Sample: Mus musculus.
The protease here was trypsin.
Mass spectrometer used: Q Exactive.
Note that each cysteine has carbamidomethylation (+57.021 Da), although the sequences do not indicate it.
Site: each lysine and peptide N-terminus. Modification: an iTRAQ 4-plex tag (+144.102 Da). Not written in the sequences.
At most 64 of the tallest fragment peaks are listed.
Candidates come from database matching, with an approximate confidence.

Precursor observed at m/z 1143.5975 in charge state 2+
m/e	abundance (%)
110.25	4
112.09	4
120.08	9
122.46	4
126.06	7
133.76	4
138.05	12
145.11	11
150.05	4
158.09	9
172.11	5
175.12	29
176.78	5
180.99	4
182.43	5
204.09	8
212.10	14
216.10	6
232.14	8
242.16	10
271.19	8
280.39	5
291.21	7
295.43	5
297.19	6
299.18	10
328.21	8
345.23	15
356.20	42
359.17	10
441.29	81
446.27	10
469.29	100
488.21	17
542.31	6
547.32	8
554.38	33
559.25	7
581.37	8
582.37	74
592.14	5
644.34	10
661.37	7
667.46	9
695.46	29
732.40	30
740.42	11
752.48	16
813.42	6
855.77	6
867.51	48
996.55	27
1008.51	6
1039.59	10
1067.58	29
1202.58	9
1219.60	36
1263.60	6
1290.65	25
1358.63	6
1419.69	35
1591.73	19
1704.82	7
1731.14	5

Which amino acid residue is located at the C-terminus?
Arginine (R)

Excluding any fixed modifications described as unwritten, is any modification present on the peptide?
No modification to report.

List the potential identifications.
PGGLLLGDEAPNFEANTTIGR
Posterior probability: 0.99

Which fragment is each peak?
y1+ 175.12 | y2+ 232.14 | y3+ 345.23 | y4+ 446.27 | y5+ 547.32 | y6+ 661.37 | y7+ 732.40 | y9+ 1008.51 | y11+ 1219.60 | y12+ 1290.65 | y13+ 1419.69 | y15+ 1591.73 | y16+ 1704.82 | b1+ 242.16 | b2+ 299.18 | b3+ 356.20 | b4+ 469.29 | b5+ 582.37 | b6+ 695.46 | b7+ 752.48 | b8+ 867.51 | b9+ 996.55 | b10+ 1067.58 | y1-NH3+ 158.09 | y6-NH3+ 644.34 | y11-NH3+ 1202.58 | a2+ 271.19 | a3+ 328.21 | a4+ 441.29 | a5+ 554.38 | a6+ 667.46 | a10+ 1039.59 | internal PN 212.10 | internal NT 216.10 | internal PNF 359.17 | internal PNFE 488.21 | internal PNFEA 559.25 | imm R-NH3 112.09 | imm F 120.08 | whole tag 145.11

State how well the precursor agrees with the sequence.
Calc. m/z 1143.5960, error +1.3 ppm.